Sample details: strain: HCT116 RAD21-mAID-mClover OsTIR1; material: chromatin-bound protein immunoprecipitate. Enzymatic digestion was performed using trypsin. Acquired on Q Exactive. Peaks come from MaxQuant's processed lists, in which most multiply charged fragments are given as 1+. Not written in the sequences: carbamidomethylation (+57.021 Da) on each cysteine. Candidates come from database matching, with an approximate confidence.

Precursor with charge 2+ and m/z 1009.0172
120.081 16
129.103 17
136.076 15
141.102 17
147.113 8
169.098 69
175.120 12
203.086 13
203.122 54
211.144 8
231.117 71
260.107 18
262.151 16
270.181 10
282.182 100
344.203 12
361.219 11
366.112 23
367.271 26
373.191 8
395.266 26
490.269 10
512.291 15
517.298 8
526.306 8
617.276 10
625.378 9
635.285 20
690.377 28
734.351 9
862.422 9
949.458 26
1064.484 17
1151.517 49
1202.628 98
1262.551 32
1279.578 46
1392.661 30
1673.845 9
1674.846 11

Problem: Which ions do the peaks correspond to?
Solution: 175.120 (y1 +R), 262.151 (y2 +S), 361.219 (y3 +V), 490.269 (y4 +E), 690.377 (y6 +SI), 862.422 (y8 +GD), 949.458 (y9 +S), 1064.484 (y10 +D), 1151.517 (y11 +S), 1279.578 (y12 +Q), 1392.661 (y13 +I), 1673.845 (y16 +PAL), 231.117 (b2 +MV), 344.203 (b3 +I), 512.291 (b5 +PA), 625.378 (b6 +L), 1262.551 (y12-NH3), 203.122 (a2), 141.102 (int. PA-CO), 169.098 (int. PA), 211.144 (int. IP), 282.182 (int. IPA), 395.266 (int. IPAL), 1674.846 (y16+i)

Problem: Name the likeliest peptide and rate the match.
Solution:
1. MVIPALIQSDSGDSIEVSR - 99%